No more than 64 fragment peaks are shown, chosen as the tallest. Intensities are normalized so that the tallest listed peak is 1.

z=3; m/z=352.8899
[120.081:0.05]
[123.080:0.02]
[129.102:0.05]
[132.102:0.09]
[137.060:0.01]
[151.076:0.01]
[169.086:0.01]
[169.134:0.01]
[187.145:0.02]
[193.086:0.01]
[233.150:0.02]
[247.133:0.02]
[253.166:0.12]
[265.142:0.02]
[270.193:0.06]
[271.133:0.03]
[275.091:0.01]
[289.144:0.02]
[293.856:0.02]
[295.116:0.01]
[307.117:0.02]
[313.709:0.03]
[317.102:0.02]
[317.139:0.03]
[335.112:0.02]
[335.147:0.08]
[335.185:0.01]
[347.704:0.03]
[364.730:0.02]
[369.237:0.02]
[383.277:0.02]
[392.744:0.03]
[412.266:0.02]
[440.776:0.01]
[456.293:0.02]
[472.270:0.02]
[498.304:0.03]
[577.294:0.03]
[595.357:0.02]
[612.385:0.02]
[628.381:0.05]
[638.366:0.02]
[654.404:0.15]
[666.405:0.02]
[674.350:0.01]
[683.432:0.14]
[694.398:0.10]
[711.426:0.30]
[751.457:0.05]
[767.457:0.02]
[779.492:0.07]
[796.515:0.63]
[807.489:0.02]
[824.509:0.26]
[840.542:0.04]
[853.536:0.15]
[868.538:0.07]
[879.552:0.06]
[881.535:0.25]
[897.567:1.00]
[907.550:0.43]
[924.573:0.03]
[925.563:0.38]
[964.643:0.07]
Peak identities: y1 at 132.10 | y2 at 233.15 | b2-NH3 at 253.17 | b2 at 270.19 | b6-NH3++ at 347.70 | b4 at 498.30 | b5 at 654.40 | a6 at 683.43 | b6-NH3 at 694.40 | b6 at 711.43 | a7 at 796.52 | b7-NH3 at 807.49 | b7 at 824.51 | a8 at 897.57 | b8-H2O at 907.55 | b8 at 925.56
Proposed peptide: IRVERGLTL
Conf.: 0.99
PTMs: none
Elemental formula: C46H85N15O13
Calculated mass: 1055.6451 Da
Mass error: +2.6 ppm
Protein: Complement C1r subcomponent (C1R, P00736)
Order not shown by the fragments: I1-R2, V3-E4

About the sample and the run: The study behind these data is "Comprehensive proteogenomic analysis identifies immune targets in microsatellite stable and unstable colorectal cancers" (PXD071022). The sample was taken from Homo sapiens. Experimental condition: material: primary tumor tissue (colon); clinical group: colorectal adenocarcinoma; extract: HLA class I peptides (W6/32 immunoprecipitation). The peptides were analyzed without enzymatic digestion. Which instrument? Orbitrap Ascend.